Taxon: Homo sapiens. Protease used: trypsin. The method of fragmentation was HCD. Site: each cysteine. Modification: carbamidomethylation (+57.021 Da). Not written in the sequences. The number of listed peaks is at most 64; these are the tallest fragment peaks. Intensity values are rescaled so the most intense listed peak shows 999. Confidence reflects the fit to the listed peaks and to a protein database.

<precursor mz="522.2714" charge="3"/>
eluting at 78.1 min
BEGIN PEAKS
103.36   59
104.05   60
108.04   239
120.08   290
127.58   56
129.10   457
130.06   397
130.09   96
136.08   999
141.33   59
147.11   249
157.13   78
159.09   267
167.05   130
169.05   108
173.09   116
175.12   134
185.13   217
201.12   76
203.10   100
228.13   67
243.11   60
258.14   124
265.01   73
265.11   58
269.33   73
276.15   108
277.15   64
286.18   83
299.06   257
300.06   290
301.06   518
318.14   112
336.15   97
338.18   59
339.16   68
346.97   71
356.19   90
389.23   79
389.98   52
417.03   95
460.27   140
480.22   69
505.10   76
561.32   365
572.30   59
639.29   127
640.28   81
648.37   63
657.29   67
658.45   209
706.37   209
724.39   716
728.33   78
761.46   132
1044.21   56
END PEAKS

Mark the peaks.
- y(1), 147.11
- y(2), 276.15
- y(3), 389.23
- y(4), 460.27
- y(5), 561.32
- y(6), 724.39
- b(2), 243.11
- b(3), 356.19
- b(5), 657.29
- b(6), 728.33
- y(1)-H2O, 129.10
- y(1)-NH3, 130.09
- y(2)-H2O, 258.14
- y(2)-NH3++, 130.06
- y(6)-H2O, 706.37
- b(3)-H2O, 338.18
- b(3)-NH3, 339.16
- b(5)-H2O, 639.29
- b(5)-NH3, 640.28
- int(AL-CO), 157.13
- int(TA), 173.09
- int(AL), 185.13
- int(NL), 228.13
- int(YT), 265.11
- int(LY), 277.15
- int(TAL), 286.18
- int(YTA-H2O), 318.14
- int(YTA), 336.15
- Imm-Y, 136.08
- Imm-W, 159.09

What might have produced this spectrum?
QNLWDALYTALEK (99%)

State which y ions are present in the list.
y1, y2, y3, y4, y5 and y6.

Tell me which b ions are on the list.
b2, b3, b5 and b6.

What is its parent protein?
Dynein regulatory complex protein 1 (DRC1, Q96MC2), residues 674 to 686.